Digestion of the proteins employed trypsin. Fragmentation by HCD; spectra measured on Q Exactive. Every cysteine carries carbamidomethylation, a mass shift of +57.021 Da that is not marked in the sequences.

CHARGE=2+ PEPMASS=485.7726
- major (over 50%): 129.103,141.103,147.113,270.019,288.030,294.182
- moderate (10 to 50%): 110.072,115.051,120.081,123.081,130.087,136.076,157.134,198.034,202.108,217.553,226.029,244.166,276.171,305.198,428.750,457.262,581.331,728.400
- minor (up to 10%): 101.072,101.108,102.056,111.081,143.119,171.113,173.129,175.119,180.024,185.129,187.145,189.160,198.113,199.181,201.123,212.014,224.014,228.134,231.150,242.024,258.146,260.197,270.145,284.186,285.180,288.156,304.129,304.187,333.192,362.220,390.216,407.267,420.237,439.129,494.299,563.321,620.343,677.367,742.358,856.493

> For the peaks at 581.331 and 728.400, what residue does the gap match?
The gap comes to 147.069. The residue that fits is phenylalanine (F), residue mass 147.068.

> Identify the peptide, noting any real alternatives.
K(gg)FSSIFK
Estimated confidence: 99%
Other contenders: n/a

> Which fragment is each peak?
147.113 (y1+), 294.182 (y2+), 407.267 (y3+), 494.299 (y4+), 581.331 (y5+), 728.400 (y6+), 390.216 (b2+), 677.367 (b5+), 129.103 (y1-H2O+), 130.087 (y1-NH3+), 276.171 (y2-H2O+), 563.321 (y5-H2O+), 362.220 (a2+), 270.145 (int(SSI-H2O)), 288.156 (int(SSI)), 101.108 (K immonium), 120.081 (F immonium)